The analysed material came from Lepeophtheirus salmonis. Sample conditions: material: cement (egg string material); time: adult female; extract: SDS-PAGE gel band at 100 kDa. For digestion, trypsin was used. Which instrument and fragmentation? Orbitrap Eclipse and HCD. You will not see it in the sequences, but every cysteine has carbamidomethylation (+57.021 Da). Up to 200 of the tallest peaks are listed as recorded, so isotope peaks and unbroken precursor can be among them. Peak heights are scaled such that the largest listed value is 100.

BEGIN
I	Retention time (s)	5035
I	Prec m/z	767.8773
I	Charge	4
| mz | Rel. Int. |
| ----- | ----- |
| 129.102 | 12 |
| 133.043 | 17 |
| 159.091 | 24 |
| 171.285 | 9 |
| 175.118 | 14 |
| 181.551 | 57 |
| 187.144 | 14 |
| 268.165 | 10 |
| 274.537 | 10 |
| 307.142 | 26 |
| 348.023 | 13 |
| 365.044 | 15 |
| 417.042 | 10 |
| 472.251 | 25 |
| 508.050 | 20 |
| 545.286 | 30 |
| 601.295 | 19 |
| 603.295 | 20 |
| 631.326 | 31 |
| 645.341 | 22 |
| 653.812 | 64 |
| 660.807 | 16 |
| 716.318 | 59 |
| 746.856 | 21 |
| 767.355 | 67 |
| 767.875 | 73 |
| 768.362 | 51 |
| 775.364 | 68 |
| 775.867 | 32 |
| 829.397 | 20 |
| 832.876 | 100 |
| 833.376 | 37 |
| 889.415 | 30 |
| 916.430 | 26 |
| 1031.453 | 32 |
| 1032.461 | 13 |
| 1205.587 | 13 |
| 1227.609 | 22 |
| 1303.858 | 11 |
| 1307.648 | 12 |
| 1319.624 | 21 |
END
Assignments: 175.118 [y1], 472.251 [y4], 601.295 [y5], 716.318 [y6], 829.397 [y7], 916.430 [y8], 1031.453 [y9], 645.341 [b11-H2O²⁺], 767.875 [p⁴⁺], 133.043 [Imm-C(cam)], 1032.461 [y9 iso1]
Candidate: KYPNKYESIIATLCENLDSLDEPEAR (probable)
PTMs: only the fixed ones
Chemical formula: C133H210N34O47S
Bonds covered: 7 of 25
Measured neutral mass: 3067.480 Da